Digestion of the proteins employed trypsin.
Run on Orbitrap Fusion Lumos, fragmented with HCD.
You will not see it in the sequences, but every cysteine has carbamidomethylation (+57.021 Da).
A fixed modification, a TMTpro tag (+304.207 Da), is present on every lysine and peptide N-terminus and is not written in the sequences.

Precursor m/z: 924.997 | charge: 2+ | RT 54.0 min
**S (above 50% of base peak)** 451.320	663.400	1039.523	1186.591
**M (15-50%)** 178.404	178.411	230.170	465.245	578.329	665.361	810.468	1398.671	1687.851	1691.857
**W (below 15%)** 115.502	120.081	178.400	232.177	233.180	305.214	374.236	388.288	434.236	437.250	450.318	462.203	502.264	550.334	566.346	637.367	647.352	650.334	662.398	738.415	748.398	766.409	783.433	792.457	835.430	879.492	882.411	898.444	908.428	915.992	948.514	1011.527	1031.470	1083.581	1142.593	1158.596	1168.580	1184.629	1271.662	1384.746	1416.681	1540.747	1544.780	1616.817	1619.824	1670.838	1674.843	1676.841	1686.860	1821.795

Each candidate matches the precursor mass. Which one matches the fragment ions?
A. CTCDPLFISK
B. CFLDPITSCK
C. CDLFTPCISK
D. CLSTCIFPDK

(D)

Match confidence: almost certain, 99%
Fragment ions:
120.081  imm F
305.214  tag ion
437.250  a1
451.320  y1
462.203  int. LSTC
465.245  b1
550.334  a2
566.346  y2
578.329  b2
637.367  a3
647.352  b3-H2O
663.400  y3
665.361  b3
738.415  a4
748.398  b4-H2O
766.409  b4
792.457  y4-H2O
810.468  y4
908.428  b5-H2O
915.992  p-H2O^2
1011.527  a6
1039.523  b6
1083.581  y6
1158.596  a7
1168.580  b7-H2O
1184.629  y7
1186.591  b7
1271.662  y8
1384.746  y9
1398.671  b9